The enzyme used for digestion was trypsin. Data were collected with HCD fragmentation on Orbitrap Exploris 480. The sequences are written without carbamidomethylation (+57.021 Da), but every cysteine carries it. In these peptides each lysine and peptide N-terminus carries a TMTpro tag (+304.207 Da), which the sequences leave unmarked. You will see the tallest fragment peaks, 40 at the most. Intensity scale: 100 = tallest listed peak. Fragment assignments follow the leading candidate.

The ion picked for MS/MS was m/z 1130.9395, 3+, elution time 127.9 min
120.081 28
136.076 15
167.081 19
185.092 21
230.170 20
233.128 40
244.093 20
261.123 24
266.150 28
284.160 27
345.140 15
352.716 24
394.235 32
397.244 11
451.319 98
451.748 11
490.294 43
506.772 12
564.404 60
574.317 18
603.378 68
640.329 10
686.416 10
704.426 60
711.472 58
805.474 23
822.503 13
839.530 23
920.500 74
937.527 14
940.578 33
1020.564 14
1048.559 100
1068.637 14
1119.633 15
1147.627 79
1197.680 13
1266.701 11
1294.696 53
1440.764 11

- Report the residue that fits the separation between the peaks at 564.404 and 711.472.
  Between the peaks lies a gap of 147.068, matching phenylalanine (F), for which the residue mass is 147.068.

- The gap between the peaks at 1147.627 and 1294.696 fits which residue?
  They sit 147.069 apart, and that matches phenylalanine (F) (residue mass 147.068).

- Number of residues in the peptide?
  A total of 24 residues.

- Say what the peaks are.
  [(451.319, "y1"), (564.404, "y2"), (711.472, "y3"), (839.530, "y4"), (940.578, "y5"), (1068.637, "y6"), (1197.680, "y7"), (1440.764, "y9"), (490.294, "b2"), (603.378, "b3"), (704.426, "b4"), (805.474, "b5"), (920.500, "b6"), (1048.559, "b7"), (1147.627, "b8"), (1294.696, "b9"), (822.503, "y4-NH3"), (686.416, "b4-H2O"), (1020.564, "a7"), (1119.633, "a8"), (1266.701, "a9"), (167.081, "int. PS-H2O"), (185.092, "int. PS"), (233.128, "int. PY-CO"), (244.093, "int. DQ"), (261.123, "int. PY"), (266.150, "int. PSV-H2O"), (284.160, "int. PSV"), (345.140, "int. TDQ"), (397.244, "int. PSVL"), (640.329, "int. PSVLNE"), (120.081, "immonium F"), (136.076, "immonium Y")]

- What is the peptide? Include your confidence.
  GQLTTDQVFPYPSVLNEEQTQFLK
Chance of being right: 0.99

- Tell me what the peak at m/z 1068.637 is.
  That's y6 at m/z 1068.637, in other words the last 6 residues (QTQFLK), charge 1+.

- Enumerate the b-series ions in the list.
  b2, b3, b4, b5, b6, b7, b8 and b9.

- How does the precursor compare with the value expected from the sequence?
  Error -1.1 ppm vs. calculated m/z 1130.9407.